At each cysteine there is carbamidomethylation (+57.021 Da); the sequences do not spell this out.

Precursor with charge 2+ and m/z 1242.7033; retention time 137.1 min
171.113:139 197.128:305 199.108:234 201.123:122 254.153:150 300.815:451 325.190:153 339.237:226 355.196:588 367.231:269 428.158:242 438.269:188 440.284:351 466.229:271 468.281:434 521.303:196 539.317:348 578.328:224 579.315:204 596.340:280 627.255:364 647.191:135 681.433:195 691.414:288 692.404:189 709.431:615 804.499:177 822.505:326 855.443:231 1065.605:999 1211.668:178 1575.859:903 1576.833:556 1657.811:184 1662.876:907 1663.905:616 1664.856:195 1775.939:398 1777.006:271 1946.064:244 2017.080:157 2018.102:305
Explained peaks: 466.23: y3, 579.32: y4, 692.40: y5, 1065.61: y8, 1575.86: y12, 1662.88: y13, 1775.94: y14, 1946.06: y16, 2017.08: y17, 199.11: b2, 355.20: b4, 468.28: b5, 539.32: b6, 596.34: b7, 709.43: b8, 822.51: b9, 521.30: b6-H2O, 578.33: b7-H2O, 691.41: b8-H2O, 804.50: b9-H2O, 171.11: a2, 440.28: a5, 681.43: a8, 197.13: internal-PV, 201.12: internal-IS, 367.23: internal-PVGI, 438.27: internal-NLPL
Peptide call: TPVGIAGLISPWNLPLYLLTW[+31.9898]K 90%
Modified residues: dioxidation on W21
Formula: C121H186N26O30
Error: +3.7 ppm
Residues whose order the peaks leave open: T1-P2, V3-G4, P11-L14, P15-Y17, T20-K22

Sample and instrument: Source species: Rattus norvegicus. Experimental condition: strain: Sprague-Dawley; material: liver; treatment: disulfiram; dose: 100 mg/kg body weight; medium: standard diet; time: 12 weeks. Digestion of the proteins employed trypsin. Mass spectrometer Q Exactive, fragmentation HCD.